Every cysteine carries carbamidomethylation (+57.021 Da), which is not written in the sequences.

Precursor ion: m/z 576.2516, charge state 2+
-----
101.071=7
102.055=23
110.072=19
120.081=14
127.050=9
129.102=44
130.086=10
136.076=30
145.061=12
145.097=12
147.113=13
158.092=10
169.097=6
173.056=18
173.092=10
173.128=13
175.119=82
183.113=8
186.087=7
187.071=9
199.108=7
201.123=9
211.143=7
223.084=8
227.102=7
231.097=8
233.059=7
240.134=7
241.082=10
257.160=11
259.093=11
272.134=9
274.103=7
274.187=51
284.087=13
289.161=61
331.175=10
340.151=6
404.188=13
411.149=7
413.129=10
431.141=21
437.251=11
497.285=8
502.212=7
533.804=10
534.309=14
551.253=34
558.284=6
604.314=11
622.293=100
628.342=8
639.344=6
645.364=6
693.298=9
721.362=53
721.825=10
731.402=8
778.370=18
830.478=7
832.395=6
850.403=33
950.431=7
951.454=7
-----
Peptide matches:
- N(+0.98)GEEVAFDNR	confident, 99%
Molecular formula: C47H70N14O20 | Monoisotopic mass: 1150.4891 Da | Precursor error: -0.4 ppm | Intensity explained: 53% | Protein match: Titin (Ttn, A2ASS6) | Residues: 14558-14567 | Protein's organism: Mus musculus | Measured neutral mass: 1150.489 Da | Order not fixed by the main ion series: N1-G2
Fragment ions:
-----
101.071=7 [unassigned]
102.055=23 [imm E]
110.072=19 [unassigned]
120.081=14 [imm F]
127.050=9 [unassigned]
129.102=44 [unassigned]
130.086=10 [unassigned]
136.076=30 [unassigned]
145.061=12 [a2]
145.097=12 [unassigned]
147.113=13 [unassigned]
158.092=10 [y1-NH3]
169.097=6 [unassigned]
173.056=18 [b2]
173.092=10 [unassigned]
173.128=13 [unassigned]
175.119=82 [y1]
183.113=8 [unassigned]
186.087=7 [unassigned]
187.071=9 [internal GE]
199.108=7 [unassigned]
201.123=9 [unassigned]
211.143=7 [unassigned]
223.084=8 [unassigned]
227.102=7 [unassigned]
231.097=8 [internal EE-CO]
233.059=7 [unassigned]
240.134=7 [unassigned]
241.082=10 [internal EE-H2O]
257.160=11 [unassigned]
259.093=11 [internal EE]
272.134=9 [y2-NH3]
274.103=7 [a3]
274.187=51 [unassigned]
284.087=13 [b3-H2O]
289.161=61 [y2]
331.175=10 [unassigned]
340.151=6 [unassigned]
404.188=13 [y3]
411.149=7 [unassigned]
413.129=10 [b4-H2O]
431.141=21 [b4]
437.251=11 [unassigned]
497.285=8 [unassigned]
502.212=7 [unassigned]
533.804=10 [unassigned]
534.309=14 [unassigned]
551.253=34 [y4]
558.284=6 [unassigned]
604.314=11 [unassigned]
622.293=100 [y5]
628.342=8 [unassigned]
639.344=6 [unassigned]
645.364=6 [unassigned]
693.298=9 [unassigned]
721.362=53 [y6]
721.825=10 [unassigned]
731.402=8 [unassigned]
778.370=18 [unassigned]
830.478=7 [unassigned]
832.395=6 [y7-H2O]
850.403=33 [y7]
950.431=7 [unassigned]
951.454=7 [unassigned]
-----

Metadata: Organism of origin: Mus musculus. The sample: genotype: wild type; material: skeletal muscle; extract: integral membrane fraction (carbonate-extracted); time: adult. Peptides were produced with trypsin as the protease.